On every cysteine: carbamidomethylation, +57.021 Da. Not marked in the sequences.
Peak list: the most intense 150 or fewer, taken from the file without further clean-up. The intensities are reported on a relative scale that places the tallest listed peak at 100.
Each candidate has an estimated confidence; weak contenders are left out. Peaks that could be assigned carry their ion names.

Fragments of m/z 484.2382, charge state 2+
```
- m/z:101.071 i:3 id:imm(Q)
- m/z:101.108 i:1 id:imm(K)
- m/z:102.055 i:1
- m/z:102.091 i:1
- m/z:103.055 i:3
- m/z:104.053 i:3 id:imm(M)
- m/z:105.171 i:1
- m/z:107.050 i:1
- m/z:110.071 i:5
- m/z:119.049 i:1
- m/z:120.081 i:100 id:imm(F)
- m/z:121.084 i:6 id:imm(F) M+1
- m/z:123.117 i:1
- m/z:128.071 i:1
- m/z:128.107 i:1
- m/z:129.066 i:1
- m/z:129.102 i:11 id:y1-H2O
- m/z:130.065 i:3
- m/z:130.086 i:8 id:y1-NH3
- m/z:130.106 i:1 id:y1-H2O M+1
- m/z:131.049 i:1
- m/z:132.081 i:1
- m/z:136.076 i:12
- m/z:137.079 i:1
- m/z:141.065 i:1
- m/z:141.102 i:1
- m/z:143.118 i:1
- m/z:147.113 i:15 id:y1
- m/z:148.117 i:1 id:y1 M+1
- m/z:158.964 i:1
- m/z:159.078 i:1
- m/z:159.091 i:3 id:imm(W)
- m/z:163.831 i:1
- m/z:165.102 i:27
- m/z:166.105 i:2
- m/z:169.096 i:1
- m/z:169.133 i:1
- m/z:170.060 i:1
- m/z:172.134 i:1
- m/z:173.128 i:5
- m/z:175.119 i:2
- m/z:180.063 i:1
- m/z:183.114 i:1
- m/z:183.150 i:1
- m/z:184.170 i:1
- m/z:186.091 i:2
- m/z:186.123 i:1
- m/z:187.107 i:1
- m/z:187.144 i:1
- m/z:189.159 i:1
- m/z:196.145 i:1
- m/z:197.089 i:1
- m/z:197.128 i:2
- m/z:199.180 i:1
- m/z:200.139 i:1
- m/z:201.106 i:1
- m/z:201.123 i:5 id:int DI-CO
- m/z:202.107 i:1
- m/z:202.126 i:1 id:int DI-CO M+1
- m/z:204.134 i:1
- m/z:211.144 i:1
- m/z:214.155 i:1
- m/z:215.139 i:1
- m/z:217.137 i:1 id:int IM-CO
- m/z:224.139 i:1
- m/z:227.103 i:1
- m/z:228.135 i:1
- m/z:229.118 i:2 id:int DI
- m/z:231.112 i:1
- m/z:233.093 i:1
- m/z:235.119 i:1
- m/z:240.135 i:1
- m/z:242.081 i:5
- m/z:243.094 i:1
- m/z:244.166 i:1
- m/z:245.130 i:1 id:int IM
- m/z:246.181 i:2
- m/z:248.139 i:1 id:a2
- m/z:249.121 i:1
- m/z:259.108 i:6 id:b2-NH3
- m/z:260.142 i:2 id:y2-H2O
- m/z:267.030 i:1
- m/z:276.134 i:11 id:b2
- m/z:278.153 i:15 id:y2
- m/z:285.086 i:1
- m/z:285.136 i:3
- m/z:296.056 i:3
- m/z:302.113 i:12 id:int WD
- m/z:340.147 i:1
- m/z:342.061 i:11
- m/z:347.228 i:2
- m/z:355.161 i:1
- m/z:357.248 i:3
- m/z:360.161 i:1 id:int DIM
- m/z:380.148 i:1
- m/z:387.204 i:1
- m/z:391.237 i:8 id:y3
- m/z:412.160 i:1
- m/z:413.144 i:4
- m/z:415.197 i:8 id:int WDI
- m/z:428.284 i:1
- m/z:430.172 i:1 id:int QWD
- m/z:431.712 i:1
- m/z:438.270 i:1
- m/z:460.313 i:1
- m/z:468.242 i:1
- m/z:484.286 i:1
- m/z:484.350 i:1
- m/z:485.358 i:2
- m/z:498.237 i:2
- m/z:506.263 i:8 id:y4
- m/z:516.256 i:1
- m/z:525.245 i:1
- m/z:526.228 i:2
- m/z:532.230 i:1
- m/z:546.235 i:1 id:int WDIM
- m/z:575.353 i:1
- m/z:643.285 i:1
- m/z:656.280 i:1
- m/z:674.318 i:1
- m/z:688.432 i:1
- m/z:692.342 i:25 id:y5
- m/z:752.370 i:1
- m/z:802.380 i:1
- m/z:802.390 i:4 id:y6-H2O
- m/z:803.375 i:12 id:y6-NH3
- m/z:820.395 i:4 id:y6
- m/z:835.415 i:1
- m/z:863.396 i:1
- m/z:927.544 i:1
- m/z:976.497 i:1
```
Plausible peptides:
1. FQWDIMK | high, 99%
Modifications: none | Formula: C46H66N10O11S | Theoretical neutral mass: 966.4633 Da | Error: -1.5 ppm | Share of listed intensity explained: 64% | Protein match: Leucine--tRNA ligase, cytoplasmic (lars1b, A0AC58IBG7) | Residues: 157-163 | Measured neutral mass: 966.462 Da

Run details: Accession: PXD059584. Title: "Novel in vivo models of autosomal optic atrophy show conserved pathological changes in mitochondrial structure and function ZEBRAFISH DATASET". Sample source (organism): Danio rerio. Recorded for this sample: material: larval heads. The protease used was trypsin. Instrument | Q Exactive. These are deconvoluted peaks, so an ion of higher charge, the precursor included, can appear at its 1+ m/z.